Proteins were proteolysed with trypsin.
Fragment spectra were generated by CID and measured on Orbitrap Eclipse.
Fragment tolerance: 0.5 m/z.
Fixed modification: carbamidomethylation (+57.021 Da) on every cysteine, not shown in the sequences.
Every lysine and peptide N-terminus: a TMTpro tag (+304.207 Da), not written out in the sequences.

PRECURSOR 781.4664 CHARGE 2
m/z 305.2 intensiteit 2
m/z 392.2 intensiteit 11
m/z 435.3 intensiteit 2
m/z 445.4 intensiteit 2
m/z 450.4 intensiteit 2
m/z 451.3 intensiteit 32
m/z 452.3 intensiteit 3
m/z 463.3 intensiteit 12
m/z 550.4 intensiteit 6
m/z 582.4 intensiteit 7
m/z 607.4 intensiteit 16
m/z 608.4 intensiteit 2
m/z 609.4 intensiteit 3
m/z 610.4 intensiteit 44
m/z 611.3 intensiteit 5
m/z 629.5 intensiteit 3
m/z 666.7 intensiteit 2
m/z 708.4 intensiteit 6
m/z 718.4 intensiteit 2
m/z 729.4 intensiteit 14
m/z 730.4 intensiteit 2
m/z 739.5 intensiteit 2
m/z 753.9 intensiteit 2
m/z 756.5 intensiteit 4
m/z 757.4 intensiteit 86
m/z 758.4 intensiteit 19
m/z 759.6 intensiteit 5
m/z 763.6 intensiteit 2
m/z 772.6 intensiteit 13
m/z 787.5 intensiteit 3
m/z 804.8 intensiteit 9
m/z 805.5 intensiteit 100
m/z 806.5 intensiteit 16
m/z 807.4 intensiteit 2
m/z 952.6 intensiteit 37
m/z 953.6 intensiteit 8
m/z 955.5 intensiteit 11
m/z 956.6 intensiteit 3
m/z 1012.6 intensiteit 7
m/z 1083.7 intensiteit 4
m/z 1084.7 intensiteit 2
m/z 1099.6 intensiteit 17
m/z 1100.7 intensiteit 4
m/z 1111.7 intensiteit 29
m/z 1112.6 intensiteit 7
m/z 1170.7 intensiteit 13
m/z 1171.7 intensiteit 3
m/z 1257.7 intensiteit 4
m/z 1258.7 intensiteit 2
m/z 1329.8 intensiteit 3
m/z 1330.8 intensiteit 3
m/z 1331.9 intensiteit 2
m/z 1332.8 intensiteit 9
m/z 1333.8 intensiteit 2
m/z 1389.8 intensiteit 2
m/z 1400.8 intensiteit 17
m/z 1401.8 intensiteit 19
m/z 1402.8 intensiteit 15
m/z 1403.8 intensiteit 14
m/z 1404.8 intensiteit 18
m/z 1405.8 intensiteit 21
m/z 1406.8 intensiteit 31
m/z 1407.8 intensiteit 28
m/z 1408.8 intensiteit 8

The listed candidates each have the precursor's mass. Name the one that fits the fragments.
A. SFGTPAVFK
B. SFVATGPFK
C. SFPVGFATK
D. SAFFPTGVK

D fits best. b and y ions matched in the spectrum: 4 for A, 4 for B, 4 for C and 15 for D.

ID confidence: 99%
Assigned peaks: 392.2 b1, 435.3 a2, 445.4 b2-H2O, 451.3 y1, 452.3 y1 13C, 463.3 b2, 550.4 y2, 582.4 a3, 607.4 y3, 608.4 y3 13C, 610.4 b3, 611.3 b3 13C, 708.4 y4, 729.4 a4, 739.5 b4-H2O, 757.4 b4, 758.4 b4 13C, 772.6 parent-H2O²⁺, 787.5 y5-H2O, 805.5 y5, 806.5 y5 13C, 952.6 y6, 953.6 y6 13C, 955.5 b6, 956.6 b6 13C, 1012.6 b7, 1083.7 a8, 1099.6 y7, 1100.7 y7 13C, 1111.7 b8, 1112.6 b8 13C, 1170.7 y8, 1171.7 y8 13C